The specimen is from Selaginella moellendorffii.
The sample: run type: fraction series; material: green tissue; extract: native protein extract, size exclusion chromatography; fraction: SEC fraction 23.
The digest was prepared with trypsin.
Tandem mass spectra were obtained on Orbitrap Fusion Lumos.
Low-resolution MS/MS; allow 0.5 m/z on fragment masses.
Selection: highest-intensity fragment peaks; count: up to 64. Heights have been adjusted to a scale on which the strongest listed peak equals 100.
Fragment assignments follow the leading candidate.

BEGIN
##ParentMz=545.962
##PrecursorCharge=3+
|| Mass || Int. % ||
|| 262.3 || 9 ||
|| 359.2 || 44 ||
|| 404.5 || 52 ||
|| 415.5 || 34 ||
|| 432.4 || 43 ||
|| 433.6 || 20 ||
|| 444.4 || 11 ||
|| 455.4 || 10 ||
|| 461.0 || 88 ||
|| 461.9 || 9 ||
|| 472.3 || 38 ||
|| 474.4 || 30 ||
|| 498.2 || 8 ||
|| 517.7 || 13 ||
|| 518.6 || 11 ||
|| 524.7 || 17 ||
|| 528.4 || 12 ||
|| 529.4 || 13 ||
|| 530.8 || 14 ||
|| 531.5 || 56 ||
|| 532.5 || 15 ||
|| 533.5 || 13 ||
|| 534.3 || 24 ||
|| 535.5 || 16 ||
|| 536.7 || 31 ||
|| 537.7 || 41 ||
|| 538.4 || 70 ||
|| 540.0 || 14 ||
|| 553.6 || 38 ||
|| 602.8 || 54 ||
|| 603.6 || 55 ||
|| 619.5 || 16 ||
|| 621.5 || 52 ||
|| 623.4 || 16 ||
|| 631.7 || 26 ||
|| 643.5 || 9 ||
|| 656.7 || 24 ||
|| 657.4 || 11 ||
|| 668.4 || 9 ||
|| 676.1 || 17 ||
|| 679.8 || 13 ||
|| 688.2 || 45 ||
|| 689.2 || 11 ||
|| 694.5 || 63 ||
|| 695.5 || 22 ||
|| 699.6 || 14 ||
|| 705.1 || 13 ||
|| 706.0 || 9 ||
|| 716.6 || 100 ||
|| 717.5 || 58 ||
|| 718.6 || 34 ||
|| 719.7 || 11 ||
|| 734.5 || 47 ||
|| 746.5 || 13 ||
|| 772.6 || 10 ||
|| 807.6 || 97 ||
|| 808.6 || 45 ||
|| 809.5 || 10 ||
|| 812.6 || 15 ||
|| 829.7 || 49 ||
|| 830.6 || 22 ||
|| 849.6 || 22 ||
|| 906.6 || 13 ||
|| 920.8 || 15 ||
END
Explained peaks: y(2) +DK = 262.3, y(4) +GL = 432.4, y(5) +V = 531.5, y(7) +NA = 716.6, y(8) +L = 829.7, y(8)++ = 415.5, y(9)++ +I = 472.3, b(5) = 623.4, b(6) +A = 694.5, b(7) +I = 807.6, b(7)++ = 404.5, b(8) +L = 920.8, b(8)++ = 461.0, b(10)++ +NA = 553.6, b(12)++ +VG = 631.7, b(13)++ +L = 688.2, y(7)-NH3 = 699.6, y(8)-NH3 = 812.6, y(5) isotope = 532.5, b(6) isotope = 695.5, y(7) isotope = 717.5, b(7) isotope = 808.6, y(8) isotope = 830.6
Putative IDs: {"HINEEAILNAVGLDK": 0.99}
Modifications: none; Chemical formula: C71H118N20O24; Bond coverage: 8 of 14; Neutral mass: 1634.864 Da